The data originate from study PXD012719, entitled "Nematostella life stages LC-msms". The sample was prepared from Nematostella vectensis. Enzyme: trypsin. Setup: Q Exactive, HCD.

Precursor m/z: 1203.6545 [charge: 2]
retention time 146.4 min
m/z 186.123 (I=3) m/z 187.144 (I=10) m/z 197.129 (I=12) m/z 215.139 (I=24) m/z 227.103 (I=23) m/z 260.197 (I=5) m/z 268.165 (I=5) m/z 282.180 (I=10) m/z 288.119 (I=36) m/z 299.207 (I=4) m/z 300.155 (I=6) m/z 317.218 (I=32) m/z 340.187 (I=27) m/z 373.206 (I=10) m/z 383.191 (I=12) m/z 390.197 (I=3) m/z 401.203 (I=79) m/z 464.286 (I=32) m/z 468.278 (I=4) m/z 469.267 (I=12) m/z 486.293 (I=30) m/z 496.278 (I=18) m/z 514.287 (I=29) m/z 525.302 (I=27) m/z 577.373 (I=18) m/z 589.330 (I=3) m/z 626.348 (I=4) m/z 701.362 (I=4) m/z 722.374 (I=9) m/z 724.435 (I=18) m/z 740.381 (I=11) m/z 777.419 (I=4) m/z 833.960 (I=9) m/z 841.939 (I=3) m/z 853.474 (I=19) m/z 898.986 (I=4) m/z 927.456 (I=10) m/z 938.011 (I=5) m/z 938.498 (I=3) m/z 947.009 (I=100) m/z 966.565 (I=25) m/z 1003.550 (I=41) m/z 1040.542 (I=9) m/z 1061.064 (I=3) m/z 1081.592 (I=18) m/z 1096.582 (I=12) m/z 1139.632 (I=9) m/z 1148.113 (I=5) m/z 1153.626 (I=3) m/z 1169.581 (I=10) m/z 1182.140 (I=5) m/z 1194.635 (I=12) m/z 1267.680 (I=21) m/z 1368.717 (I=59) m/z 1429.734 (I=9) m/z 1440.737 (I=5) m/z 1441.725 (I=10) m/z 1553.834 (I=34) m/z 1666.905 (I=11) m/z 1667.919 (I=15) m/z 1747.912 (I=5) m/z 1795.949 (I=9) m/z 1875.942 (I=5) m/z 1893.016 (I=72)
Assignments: 187.144: a(2) | 197.129: b(2)-H2O | 215.139: b(2) | 227.103: PE internal | 260.197: y(2) | 268.165: b(3)-H2O | 288.119: TAD internal | 299.207: y(3)-H2O | 300.155: ADL internal | 317.218: y(3) | 340.187: LPE internal | 373.206: a(4) | 383.191: b(4)-H2O | 401.203: b(4) | 464.286: y(4) | 486.293: a(5) | 496.278: b(5)-H2O | 514.287: b(5) | 525.302: PELK[+57.0215] internal | 577.373: y(5) | 626.348: PELK[+57.0215]T internal | 722.374: b(7)-H2O | 724.435: y(6) | 740.381: b(7) | 777.419: b(13)++ | 833.960: y(13)++ | 841.939: b(14)++ | 853.474: b(8) | 938.011: y(15)-H2O++ | 938.498: y(15)-NH3++ | 947.009: y(15)++ | 966.565: y(8) | 1003.550: y(16)++ | 1061.064: y(17)++ | 1081.592: y(9) | 1096.582: y(18)++ | 1139.632: b(10) | 1194.635: parent-H2O++ | 1267.680: y(10) | 1368.717: y(11) | 1440.737: b(12) | 1553.834: b(13) | 1666.905: y(13) | 1667.919: y(13) 13C | 1795.949: y(14) | 1893.016: y(15)
Interpretation: LTADLPELK[+57.0215]TWDLEFLFGIK (0.75)